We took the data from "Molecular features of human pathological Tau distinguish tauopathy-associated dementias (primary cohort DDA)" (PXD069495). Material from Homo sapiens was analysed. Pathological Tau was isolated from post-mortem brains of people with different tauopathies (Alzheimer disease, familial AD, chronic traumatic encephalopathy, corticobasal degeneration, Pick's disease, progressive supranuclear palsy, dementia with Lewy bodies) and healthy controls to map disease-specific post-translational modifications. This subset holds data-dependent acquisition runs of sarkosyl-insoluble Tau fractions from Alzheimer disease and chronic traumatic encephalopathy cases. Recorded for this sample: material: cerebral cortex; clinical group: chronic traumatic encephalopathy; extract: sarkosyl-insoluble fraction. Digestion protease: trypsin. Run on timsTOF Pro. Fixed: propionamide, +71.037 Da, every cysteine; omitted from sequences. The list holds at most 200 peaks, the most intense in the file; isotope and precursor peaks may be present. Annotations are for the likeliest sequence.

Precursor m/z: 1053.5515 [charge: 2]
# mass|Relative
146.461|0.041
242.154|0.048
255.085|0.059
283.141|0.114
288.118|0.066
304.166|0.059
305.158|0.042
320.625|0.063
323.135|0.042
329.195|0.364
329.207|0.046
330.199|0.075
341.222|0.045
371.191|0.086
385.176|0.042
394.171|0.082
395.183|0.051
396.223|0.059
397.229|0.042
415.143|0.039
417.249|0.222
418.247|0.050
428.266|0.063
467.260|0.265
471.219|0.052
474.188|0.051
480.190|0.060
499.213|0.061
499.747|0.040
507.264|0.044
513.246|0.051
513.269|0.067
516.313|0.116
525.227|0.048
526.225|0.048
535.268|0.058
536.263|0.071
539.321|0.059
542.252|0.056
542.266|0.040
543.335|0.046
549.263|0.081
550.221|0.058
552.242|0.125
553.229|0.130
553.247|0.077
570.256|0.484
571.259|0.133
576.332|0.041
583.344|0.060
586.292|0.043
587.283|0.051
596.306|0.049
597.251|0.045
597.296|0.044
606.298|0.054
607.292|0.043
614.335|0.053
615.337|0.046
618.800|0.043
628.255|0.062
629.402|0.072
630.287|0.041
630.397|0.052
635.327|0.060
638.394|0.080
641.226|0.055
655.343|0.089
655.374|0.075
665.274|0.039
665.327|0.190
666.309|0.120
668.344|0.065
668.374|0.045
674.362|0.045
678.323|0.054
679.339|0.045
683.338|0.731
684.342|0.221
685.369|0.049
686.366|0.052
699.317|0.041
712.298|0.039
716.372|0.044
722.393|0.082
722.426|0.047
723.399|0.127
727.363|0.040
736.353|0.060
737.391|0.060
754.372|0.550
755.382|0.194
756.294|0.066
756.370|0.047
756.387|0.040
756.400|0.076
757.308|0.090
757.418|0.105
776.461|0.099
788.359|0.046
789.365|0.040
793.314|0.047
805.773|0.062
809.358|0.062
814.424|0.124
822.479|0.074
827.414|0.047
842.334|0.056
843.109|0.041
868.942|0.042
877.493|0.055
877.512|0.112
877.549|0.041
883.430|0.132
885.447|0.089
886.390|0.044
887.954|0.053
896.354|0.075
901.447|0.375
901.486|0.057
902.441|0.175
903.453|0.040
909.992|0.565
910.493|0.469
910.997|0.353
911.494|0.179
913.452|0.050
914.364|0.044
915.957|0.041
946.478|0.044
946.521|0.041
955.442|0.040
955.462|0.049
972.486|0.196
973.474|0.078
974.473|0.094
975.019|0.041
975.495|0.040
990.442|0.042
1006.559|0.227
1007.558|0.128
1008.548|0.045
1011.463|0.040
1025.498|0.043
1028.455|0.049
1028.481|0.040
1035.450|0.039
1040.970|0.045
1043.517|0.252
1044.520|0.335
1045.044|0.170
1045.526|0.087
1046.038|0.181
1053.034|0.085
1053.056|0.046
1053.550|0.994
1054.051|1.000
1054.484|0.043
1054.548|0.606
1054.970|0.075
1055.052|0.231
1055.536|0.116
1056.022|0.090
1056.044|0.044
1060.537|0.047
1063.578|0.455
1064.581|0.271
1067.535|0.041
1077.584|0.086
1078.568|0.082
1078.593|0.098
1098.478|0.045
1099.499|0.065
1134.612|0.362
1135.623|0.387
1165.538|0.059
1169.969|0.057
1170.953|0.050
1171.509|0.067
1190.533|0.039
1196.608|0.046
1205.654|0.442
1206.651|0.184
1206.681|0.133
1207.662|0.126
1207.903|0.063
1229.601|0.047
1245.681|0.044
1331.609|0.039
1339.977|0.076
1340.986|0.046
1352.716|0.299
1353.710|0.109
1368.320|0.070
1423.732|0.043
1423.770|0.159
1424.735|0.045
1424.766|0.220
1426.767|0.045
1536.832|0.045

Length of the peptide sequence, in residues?
It contains 20 residues.

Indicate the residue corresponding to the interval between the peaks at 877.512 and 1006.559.
Measured gap 129.047 versus residue mass 129.043: a match to glutamate (E).

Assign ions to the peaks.
304.166  y2 +ER
417.249  y3 +L
516.313  y4 +V
629.402  y5 +L
776.461  y6 +F
877.512  y7 +T
1006.559  y8 +E
1063.578  y9 +G
1134.612  y10 +A
1205.654  y11 +A
1352.716  y12 +F
1423.770  y13 +A
1536.832  y14 +L
909.992  y17^2+ +PNA
288.118  b3 +SAE
385.176  b4 +P
499.213  b5 +N
570.256  b6 +A
683.338  b7 +L
754.372  b8 +A
901.447  b9 +F
972.486  b10 +A
1043.517  b11 +A
1229.601  b13 +GE
668.344  y12-17^2+
901.486  y17-17^2+
552.242  b6-18
553.229  b6-17
665.327  b7-18
666.309  b7-17
736.353  b8-18
883.430  b9-18
955.462  b10-17
1025.498  b11-18
471.219  a5
655.343  a7
1045.044  precursor-17^2+
1053.550  precursor^2+
283.141  internal PNA
396.223  internal PNAL
467.260  internal PNALA
553.247  b6-18 13C
571.259  b6 13C
684.342  b7 13C
755.382  b8 13C
756.387  b8 13C2
910.493  y17^2+ 13C
910.997  y17^2+ 13C2
911.494  y17^2+ 13C3
1007.558  y8 13C
1054.051  precursor^2+ 13C
1054.548  precursor^2+ 13C2
1055.052  precursor^2+ 13C3
1064.581  y9 13C
1135.623  y10 13C
1206.651  y11 13C
1207.662  y11 13C2
1353.710  y12 13C
1424.766  y13 13C

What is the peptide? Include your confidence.
SAEPNALAFAAGETFLVLER [confident, 99%]

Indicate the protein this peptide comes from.
NCK-interacting protein with SH3 domain (NCKIPSD, Q9NZQ3), residues 10 to 29.

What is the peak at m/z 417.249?
It is y3 at m/z 417.249: the last 3 residues (LER), charge 1+.

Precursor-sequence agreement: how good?
The mass error is +4.3 ppm, as the calculated m/z is 1053.5469.

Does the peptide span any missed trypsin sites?
No.